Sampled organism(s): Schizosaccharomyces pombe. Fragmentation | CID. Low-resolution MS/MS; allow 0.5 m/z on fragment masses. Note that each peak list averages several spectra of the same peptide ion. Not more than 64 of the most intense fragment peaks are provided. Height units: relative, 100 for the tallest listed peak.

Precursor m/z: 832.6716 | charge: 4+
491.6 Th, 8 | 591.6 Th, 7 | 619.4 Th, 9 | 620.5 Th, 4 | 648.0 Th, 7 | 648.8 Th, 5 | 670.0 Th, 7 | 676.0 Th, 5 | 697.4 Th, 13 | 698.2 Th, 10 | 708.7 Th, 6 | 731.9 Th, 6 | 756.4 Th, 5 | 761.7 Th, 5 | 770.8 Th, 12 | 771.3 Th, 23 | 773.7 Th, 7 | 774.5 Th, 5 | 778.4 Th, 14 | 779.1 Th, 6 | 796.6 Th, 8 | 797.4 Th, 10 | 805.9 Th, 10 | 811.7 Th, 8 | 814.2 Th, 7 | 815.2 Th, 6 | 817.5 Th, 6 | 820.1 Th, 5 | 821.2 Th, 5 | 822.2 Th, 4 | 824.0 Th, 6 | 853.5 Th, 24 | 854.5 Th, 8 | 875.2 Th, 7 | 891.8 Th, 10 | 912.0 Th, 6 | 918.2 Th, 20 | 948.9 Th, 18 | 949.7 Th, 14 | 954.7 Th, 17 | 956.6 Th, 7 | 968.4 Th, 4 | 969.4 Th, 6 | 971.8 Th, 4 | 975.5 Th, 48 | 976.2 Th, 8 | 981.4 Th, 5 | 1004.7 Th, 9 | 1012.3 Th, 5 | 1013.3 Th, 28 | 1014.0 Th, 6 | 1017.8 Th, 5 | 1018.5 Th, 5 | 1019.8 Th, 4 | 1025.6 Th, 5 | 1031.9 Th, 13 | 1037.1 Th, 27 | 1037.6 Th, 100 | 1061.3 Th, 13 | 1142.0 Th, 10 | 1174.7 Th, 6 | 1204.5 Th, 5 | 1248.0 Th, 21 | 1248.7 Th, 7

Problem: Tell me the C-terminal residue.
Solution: The residue is arginine (R).

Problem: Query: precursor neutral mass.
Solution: Neutral mass: 3326.657 Da; formula: (m/z − 1.00728) × 4.

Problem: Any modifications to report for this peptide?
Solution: No, nothing to report.

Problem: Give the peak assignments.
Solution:
  1037.6 y28(3+)
  975.5 y26(3+)
  1013.3 y17(2+)
  853.5 y7
  1248.0 y22(2+)
  918.2 y24(3+)
  948.9 y16(2+)
  697.4 y12(2+)
  1142.0 y20(2+)
  891.8 y15(2+)
  619.4 y5
  491.6 y8(2+)
  854.5 y7 iso1
  756.4 y6
  1204.5 b12
  620.5 y5 iso1

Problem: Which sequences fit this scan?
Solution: FAGEGDEKPDGTVQDIQFVLAEKPHPVFTR
Est. probability: 99%

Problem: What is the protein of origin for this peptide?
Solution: Protein psi1 (psi1, Q09912), residues 262 to 291.

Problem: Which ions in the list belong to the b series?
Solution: b12.

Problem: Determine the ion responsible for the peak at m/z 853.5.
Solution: m/z 853.5 is due to y7, that is, the last 7 residues (PHPVFTR), charge 1+.